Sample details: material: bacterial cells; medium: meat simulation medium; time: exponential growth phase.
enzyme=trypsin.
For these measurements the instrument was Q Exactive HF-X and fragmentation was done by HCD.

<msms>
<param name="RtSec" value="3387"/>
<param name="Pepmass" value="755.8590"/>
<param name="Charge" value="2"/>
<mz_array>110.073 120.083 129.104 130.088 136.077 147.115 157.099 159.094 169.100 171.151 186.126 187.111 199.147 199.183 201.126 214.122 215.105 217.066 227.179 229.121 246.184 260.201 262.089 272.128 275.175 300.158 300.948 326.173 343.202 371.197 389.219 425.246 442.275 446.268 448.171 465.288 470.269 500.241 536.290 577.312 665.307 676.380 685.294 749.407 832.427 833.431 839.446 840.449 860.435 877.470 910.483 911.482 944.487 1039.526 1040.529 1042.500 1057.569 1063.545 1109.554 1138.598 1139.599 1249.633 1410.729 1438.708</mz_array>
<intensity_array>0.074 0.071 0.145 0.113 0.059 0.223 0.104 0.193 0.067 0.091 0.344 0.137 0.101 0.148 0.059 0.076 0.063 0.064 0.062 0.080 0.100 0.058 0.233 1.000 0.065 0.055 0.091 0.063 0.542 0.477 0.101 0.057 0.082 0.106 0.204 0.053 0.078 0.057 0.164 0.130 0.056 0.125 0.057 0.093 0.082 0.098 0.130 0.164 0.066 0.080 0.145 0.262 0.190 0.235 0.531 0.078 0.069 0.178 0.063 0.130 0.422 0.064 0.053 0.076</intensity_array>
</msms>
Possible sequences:
* M(+15.99)NWWQNVFNQK, probability 0.99
Precursor mass error: +14.0 ppm | Intensity explained: 21% | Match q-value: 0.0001 | Observed mass: 1509.703 Da
Peak identities:
- b2, 262.089
- y1, 147.115
- b3, 448.171
- immonium W, 159.094
- y8, 1063.545
- y4, 536.290
- y1-H2O, 129.104
- y1-NH3, 130.088
- y3, 389.219
- y6, 749.407
- y7, 877.470
- immonium F, 120.083
- y7-NH3, 860.435
- y2, 275.175
- y9, 1249.633
Likely also present: VGDVVEAYVMAEVK [z=2] - b2 157.099, y2 246.184, b3 272.128, b4 371.197, y4 446.268, b5 470.269, y5 577.312, y6 676.380, y7 839.446, y8 910.483, y9 1039.526, y10 1138.598